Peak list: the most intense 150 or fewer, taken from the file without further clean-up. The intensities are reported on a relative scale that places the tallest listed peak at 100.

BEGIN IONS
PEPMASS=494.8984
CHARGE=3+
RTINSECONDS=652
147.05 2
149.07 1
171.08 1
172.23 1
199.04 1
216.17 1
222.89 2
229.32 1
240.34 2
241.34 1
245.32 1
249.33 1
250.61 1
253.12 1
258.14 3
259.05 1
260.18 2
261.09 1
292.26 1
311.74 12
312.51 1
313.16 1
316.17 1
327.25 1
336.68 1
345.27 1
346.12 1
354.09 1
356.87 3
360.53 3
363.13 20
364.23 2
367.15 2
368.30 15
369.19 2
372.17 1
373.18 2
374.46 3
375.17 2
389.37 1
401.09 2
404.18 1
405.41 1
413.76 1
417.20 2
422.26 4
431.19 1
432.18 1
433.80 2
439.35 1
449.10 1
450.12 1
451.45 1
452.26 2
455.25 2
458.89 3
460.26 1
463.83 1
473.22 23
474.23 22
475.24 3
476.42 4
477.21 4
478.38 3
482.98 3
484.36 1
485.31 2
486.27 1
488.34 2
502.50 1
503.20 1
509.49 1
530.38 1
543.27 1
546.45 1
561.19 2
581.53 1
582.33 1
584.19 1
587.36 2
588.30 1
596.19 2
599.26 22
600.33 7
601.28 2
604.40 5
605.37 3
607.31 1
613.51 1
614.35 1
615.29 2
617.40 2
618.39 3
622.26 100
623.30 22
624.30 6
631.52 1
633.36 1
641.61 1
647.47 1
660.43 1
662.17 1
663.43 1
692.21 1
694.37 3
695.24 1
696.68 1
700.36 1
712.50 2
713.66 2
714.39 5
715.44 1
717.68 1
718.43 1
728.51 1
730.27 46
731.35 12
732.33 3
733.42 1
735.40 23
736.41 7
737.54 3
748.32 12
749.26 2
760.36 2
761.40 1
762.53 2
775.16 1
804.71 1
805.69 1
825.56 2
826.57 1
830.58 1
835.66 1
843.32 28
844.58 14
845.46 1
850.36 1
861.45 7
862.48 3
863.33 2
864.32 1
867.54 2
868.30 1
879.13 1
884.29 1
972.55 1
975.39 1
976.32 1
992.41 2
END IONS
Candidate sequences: {"EKTEEMLMQSEK": "99%"}
Formula: C60H103N15O24S2
Theoretical neutral mass: 1481.6742 Da
Mass error: -0.5 ppm
Matched intensity: 61%
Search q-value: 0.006
Protein: Caprin family member 2 (Caprin2, A0ABK0M449)
Position in protein: 334-345
Species: Rattus norvegicus
Neutral mass: 1481.673 Da
Stretches of unproven order: E1-E5, M8-Q9, S10-K12
Peak labels:
- 311.74: y5^2+
- 363.13: y3
- 364.23: y3 13C
- 368.30: y6^2+
- 433.80: y7^2+
- 473.22: y4-H2O
- 599.26: b5-H2O
- 622.26: y5
- 623.30: y5 13C
- 730.27: b6-H2O
- 731.35: b6-H2O 13C
- 735.40: y6
- 736.41: y6 13C
- 748.32: b6
- 749.26: b6 13C
- 843.32: b7-H2O
- 861.45: b7
- 862.48: b7 13C

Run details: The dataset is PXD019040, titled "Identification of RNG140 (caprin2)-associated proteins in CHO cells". The sample is from Rattus norvegicus. Conditions of this sample: strain: CHO; material: cells; genotype: stable expression of RNG140-GFP; treatment: anti-GFP immunoprecipitation; extract: immunoprecipitate, in-gel trypsin digest. For digestion, trypsin was used. Recorded on LTQ Orbitrap Elite. MS2 resolution: low (0.5 m/z tolerance).